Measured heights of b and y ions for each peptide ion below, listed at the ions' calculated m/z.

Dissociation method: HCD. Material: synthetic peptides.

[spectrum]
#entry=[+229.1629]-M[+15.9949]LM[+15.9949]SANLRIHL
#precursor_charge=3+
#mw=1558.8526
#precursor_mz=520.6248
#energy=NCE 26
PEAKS
  132.102	26 (y1)
  269.161	28 (y2)
  377.206	13 (b1)
  382.245	5 (y3)
  383.240	17 (y6^2)
  418.759	10 (y7^2)
  462.275	20 (y8^2)
  490.290	61 (b2)
  535.792	6 (y9^2)
  538.346	20 (y4)
  589.815	34 (b8^2)
  637.325	13 (b3)
  646.357	100 (b9^2)
  651.430	17 (y5)
  714.886	89 (b10^2)
  724.357	26 (b4)
  765.473	58 (y6)
  795.394	6 (b5)
  836.510	10 (y7)
  923.542	18 (y8)

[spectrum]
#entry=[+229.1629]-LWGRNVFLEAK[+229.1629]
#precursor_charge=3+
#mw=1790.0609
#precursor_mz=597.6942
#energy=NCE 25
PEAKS
  343.254	40 (b1)
  371.732	51 (b4^2)
  376.276	45 (y1)
  428.753	32 (b5^2)
  447.313	100 (y2)
  478.287	15 (b6^2)
  551.822	47 (b7^2)
  576.355	83 (y3)
  608.364	51 (b8^2)
  672.885	87 (b9^2)
  689.440	62 (y4)
  708.404	23 (b10^2)
  724.914	79 (y10^2)
  836.508	36 (y5)
  1049.619	19 (y7)

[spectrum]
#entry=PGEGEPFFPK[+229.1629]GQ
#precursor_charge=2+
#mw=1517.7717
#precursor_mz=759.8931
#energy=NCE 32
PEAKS
  155.081	11 (b2)
  284.124	35 (b3)
  341.146	15 (b4)
  470.188	73 (b5)
  525.303	22 (y7^2)
  561.356	6 (y3)
  567.241	5 (b6)
  589.824	1 (y8^2)
  658.409	100 (y4)
  686.859	2 (b11^2)
  711.367	2 (y11^2)
  714.309	7 (b7)
  805.477	33 (y5)
  861.378	9 (b8)
  952.545	9 (y6)
  1049.598	86 (y7)
  1178.641	1 (y8)
  1235.662	4 (y9)

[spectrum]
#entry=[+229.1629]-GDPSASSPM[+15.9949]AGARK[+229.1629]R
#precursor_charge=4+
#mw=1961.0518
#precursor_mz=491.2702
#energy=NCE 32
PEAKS
  175.119	18 (y1)
  377.892	73 (y8^3)
  402.219	59 (b2)
  406.903	17 (y9^3)
  408.772	10 (y5^2)
  435.913	20 (y10^3)
  444.290	18 (y6^2)
  459.592	4 (y11^3)
  499.271	13 (b3)
  517.808	10 (y7^2)
  520.954	10 (y13^3)
  566.335	100 (y8^2)
  586.303	51 (b4)
  609.851	28 (y9^2)
  653.367	42 (y10^2)
  657.341	40 (b5)
  688.885	20 (y11^2)
  744.373	24 (b6)
  831.405	20 (b7)

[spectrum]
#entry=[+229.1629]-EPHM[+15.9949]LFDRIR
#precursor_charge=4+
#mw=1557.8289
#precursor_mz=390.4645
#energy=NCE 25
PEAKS
  175.119	9 (y1)
  222.656	24 (y3^2)
  280.169	1 (y4^2)
  288.203	3 (y2)
  297.166	30 (b3^2)
  353.703	18 (y5^2)
  359.213	100 (b1)
  368.531	10 (y8^3)
  370.684	9 (b4^2)
  400.882	66 (y9^3)
  410.245	28 (y6^2)
  424.552	3 (b8^3)
  427.226	3 (b5^2)
  444.304	2 (y3)
  456.266	19 (b2)
  483.763	32 (y7^2)
  552.293	14 (y8^2)
  558.273	3 (b7^2)
  593.324	4 (b3)
  600.819	2 (y9^2)

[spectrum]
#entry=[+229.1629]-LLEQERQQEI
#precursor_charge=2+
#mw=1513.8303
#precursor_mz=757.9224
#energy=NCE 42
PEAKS
  132.102	15 (y1)
  343.254	100 (b1)
  456.338	58 (b2)
  499.795	24 (b6^2)
  585.381	72 (b3)
  627.854	15 (b8^2)
  673.363	31 (y5)
  692.375	9 (b9^2)
  713.440	49 (b4)
  842.482	32 (b5)
  930.464	14 (y7)
  1059.506	33 (y8)
  1172.591	39 (y9)

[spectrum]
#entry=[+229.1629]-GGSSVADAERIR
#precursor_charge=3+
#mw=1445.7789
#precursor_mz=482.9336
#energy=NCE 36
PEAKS
  175.119	27 (y1)
  222.656	17 (y3^2)
  288.203	6 (y2)
  322.696	100 (y5^2)
  344.213	3 (b2)
  380.209	5 (y6^2)
  415.728	4 (y7^2)
  431.245	7 (b3)
  444.304	2 (y3)
  465.262	2 (y8^2)
  508.778	2 (y9^2)
  518.277	49 (b4)
  552.294	2 (y10^2)
  573.347	2 (y4)
  580.299	18 (b10^2)
  580.805	12 (y11^2)
  617.346	22 (b5)
  636.841	7 (b11^2)
  644.384	7 (y5)
  688.383	7 (b6)
  759.411	3 (y6)
  803.410	25 (b7)
  830.448	3 (y7)
  874.447	2 (b8)
  1003.489	2 (b9)

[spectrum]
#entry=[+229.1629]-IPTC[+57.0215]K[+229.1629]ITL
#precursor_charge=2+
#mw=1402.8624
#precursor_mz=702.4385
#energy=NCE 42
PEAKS
  233.150	2 (y2)
  343.254	100 (b1)
  440.307	2 (b2)
  529.825	7 (b5^2)
  541.355	3 (b3)
  586.367	3 (b6^2)
  701.385	3 (b4)
  703.492	7 (y4)
  863.522	8 (y5)
  964.570	5 (y6)
  1061.623	36 (y7)

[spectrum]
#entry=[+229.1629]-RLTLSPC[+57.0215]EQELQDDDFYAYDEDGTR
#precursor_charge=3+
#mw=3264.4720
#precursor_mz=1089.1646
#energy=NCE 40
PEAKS
  175.119	36 (y1)
  333.188	100 (y3)
  386.271	15 (b1)
  400.763	9 (b5^2)
  448.215	17 (y4)
  449.290	7 (b6^2)
  529.305	20 (b7^2)
  577.258	42 (y5)
  593.826	35 (b8^2)
  600.403	10 (b3)
  657.856	44 (b9^2)
  692.285	14 (y6)
  713.487	8 (b4)
  722.377	41 (b10^2)
  778.919	11 (b11^2)
  800.519	17 (b5)
  842.948	6 (b12^2)
  855.348	21 (y7)
  900.462	8 (b13^2)
  926.385	26 (y8)
  957.975	5 (b14^2)
  1015.489	16 (b15^2)
  1057.603	7 (b7)
  1186.645	25 (b8)
  1236.517	31 (y10)
  1314.704	9 (b9)
  1351.544	11 (y11)
  1443.746	9 (b10)
  1466.571	6 (y12)
  1581.598	10 (y13)

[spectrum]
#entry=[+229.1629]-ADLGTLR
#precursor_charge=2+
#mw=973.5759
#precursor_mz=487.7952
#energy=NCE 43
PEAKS
  175.119	96 (y1)
  288.203	10 (y2)
  301.207	17 (b1)
  389.251	3 (y3)
  416.234	100 (b2)
  446.272	11 (y4)
  529.318	27 (b3)
  559.356	100 (y5)
  586.340	65 (b4)
  674.383	9 (y6)
  687.387	36 (b5)

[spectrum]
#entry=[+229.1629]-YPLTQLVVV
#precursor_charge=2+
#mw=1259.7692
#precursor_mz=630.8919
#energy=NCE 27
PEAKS
  217.155	35 (y2)
  316.223	3 (y3)
  393.234	3 (b1)
  603.370	18 (b3)
  704.418	8 (b4)
  832.477	100 (b5)
  945.561	61 (b6)
  1044.629	48 (b7)

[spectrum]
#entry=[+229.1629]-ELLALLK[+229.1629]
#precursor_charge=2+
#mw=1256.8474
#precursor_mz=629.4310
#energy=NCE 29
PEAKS
  359.213	60 (b1)
  376.276	62 (y1)
  472.297	61 (b2)
  489.360	59 (y2)
  585.381	75 (b3)
  602.444	71 (y3)
  656.418	66 (b4)
  673.481	100 (y4)
  769.502	53 (b5)
  786.565	57 (y5)
  882.586	43 (b6)
  899.649	56 (y6)

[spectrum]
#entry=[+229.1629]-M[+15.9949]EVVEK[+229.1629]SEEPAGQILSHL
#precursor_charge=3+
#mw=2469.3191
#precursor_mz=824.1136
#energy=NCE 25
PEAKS
  269.161	100 (y2)
  356.193	50 (y3)
  768.405	100 (b9^2)
  944.990	50 (b13^2)
  1001.532	50 (b14^2)
  1058.074	50 (b15^2)
  1101.590	50 (b16^2)